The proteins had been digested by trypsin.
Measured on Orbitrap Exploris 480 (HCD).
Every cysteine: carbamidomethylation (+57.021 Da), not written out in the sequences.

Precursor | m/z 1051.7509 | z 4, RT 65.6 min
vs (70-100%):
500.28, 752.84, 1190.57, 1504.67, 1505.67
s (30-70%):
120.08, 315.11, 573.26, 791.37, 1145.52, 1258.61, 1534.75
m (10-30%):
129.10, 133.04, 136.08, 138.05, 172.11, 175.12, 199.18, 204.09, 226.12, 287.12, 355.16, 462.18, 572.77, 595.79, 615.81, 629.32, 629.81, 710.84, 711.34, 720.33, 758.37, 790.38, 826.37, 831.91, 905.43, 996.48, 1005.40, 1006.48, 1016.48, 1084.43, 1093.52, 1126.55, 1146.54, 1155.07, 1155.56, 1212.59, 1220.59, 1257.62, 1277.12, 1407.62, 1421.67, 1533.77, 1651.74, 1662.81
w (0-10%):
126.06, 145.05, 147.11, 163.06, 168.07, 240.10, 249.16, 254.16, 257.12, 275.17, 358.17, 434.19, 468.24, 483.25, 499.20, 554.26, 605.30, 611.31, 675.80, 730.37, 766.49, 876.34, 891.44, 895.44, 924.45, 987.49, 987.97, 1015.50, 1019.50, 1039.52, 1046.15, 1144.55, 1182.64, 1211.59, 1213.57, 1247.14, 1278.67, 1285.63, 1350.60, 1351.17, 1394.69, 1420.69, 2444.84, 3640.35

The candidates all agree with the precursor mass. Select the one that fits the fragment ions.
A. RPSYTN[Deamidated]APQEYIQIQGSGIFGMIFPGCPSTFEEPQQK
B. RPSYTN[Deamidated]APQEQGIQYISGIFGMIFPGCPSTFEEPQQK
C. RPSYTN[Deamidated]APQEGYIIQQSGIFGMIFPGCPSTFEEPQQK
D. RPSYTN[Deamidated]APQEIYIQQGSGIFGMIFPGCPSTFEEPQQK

Candidate D.

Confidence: confident, 98%
Interpreted peaks: F immonium 120.08 | y1-H2O 129.10 | C(cam) immonium 133.04 | Y immonium 136.08 | y1 147.11 | internal-PQ 226.12 | b2 254.16 | internal-QQ 257.12 | y2 275.17 | internal-PGC 315.11 | internal-PQE 355.16 | internal-FPGC 462.18 | internal-PQEI 468.24 | y4-NH3 483.25 | internal-PGCPS 499.20 | y4 500.28 | b10++ 573.26 | y10++ 595.79 | b5 605.30 | y5-H2O 611.31 | y5 629.32 | b11++ 629.81 | y11++ 675.80 | b12++ 711.34 | b6 720.33 | y13++ 752.84 | y6 758.37 | b7 791.37 | y14++ 826.37 | b14++ 831.91 | y7 905.43 | b16++ 924.45 | b18-NH3++ 987.97 | b18++ 996.48 | y8 1006.48 | b9 1016.48 | y9 1093.52 | b20++ 1126.55 | b10 1145.52 | b21-NH3++ 1146.54 | b21++ 1155.07 | y10 1190.57 | b22++ 1220.59 | b11 1258.61 | b23++ 1277.12 | y11 1350.60 | y12 1407.62 | b12 1421.67 | y13 1504.67 | y13 isotope 1505.67 | b13 1534.75 | y14 1651.74 | b14 1662.81